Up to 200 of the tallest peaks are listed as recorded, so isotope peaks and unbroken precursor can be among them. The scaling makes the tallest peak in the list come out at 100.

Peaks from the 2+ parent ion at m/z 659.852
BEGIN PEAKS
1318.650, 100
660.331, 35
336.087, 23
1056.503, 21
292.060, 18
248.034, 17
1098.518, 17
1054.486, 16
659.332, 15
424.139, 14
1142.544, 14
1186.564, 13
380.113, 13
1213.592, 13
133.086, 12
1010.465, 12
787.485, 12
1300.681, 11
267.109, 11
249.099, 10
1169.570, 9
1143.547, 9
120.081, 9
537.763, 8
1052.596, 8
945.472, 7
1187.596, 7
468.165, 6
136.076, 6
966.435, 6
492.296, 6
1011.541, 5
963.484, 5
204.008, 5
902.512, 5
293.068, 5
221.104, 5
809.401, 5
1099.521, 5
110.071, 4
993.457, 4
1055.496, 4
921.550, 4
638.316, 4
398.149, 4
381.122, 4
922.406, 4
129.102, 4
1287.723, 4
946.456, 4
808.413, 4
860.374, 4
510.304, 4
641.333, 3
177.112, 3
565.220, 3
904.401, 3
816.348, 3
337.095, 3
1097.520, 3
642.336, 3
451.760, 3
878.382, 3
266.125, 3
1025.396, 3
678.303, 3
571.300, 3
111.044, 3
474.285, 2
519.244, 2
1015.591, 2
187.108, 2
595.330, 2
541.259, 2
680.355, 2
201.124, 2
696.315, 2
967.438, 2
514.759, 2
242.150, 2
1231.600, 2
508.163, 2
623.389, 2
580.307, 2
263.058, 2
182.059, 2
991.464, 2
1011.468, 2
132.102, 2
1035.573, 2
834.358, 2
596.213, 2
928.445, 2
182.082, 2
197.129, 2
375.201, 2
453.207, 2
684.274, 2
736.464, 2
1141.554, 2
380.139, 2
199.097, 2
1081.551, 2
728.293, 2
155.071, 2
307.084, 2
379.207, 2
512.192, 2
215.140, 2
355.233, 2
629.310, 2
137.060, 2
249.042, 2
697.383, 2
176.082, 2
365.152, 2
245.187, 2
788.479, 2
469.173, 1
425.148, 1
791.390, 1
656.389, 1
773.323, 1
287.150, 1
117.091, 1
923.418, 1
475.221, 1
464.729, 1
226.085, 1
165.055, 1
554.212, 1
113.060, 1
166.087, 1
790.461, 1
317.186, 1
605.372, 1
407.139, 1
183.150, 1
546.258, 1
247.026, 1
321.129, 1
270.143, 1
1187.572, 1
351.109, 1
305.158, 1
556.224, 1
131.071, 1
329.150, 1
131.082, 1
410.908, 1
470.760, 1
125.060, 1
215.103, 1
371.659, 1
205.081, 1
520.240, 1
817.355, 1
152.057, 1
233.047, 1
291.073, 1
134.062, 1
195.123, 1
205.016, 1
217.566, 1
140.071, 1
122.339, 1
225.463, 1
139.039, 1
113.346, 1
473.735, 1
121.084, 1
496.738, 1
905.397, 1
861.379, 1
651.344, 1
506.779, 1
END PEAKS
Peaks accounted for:
y1: 132.102
y2: 245.187
y4: 510.304
y5: 623.389
y6: 736.464
y8: 921.550
y9: 1052.596
y10^2: 595.330
b2: 267.109
b3: 398.149
b6: 696.315
b7: 809.401
b8: 946.456
b8^2: 473.735
b9^2: 537.763
b10: 1187.596
y3-H2O: 355.233
y4-H2O: 492.296
y9-NH3: 1035.573
b2-H2O: 249.099
b3-H2O: 380.139
b5-H2O: 565.220
b6-H2O: 678.303
b7-H2O: 791.390
b8-H2O: 928.445
b8-H2O^2: 464.729
b9-H2O: 1056.503
precursor-NH3^2: 651.344
imm H: 110.071
Sequence: EHMGQLLHQLL (confidence 99%)
Mods: none
Molecular formula: C58H95N17O16S
Theoretical neutral mass: 1317.6863 Da
Matched intensity: 16%
Cleavages seen: 9 of 10
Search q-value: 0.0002
Source protein: Eukaryotic translation initiation factor 4 gamma 1 (EIF4G1, Q04637)
Residues: 1295-1305

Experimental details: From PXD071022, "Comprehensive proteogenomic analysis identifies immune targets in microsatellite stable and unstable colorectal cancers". The material is from Homo sapiens. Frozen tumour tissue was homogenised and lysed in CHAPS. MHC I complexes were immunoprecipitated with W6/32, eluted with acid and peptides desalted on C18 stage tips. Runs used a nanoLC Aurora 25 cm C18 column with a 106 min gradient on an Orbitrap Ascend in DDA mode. The sample: material: primary tumor tissue (colon); clinical group: colorectal adenocarcinoma; extract: HLA class I peptides (W6/32 immunoprecipitation). Digestion: none; peptides measured without protease treatment. Run on Orbitrap Ascend.